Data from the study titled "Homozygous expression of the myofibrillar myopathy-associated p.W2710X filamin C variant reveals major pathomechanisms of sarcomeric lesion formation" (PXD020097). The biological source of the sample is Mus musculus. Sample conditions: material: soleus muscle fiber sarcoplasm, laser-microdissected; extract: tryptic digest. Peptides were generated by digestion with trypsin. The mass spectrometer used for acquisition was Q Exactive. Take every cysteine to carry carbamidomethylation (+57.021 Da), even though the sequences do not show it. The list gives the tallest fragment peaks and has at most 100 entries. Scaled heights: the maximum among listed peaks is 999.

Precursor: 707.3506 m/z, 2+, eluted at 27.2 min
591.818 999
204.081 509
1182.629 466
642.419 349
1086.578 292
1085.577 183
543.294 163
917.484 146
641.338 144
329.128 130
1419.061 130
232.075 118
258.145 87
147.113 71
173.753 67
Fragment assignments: [(147.113, "y1"), (204.081, "a2"), (232.075, "b2"), (258.145, "y2-NH3"), (329.128, "b3"), (543.294, "y9 2+"), (591.818, "y10 2+"), (641.338, "y5"), (917.484, "y7"), (1085.577, "y9"), (1182.629, "y10")]
First choice: CAPPAYLTHQQK
ID confidence: 0.90
Chemical formula: C62H96N18O18S; Calculated monoisotopic mass: 1412.6871 Da; Error: -0.3 ppm; Intensity explained: 78%; Taxon: Mus musculus; Observed mass: 1412.687 Da; Specificity: one end was not made by the enzyme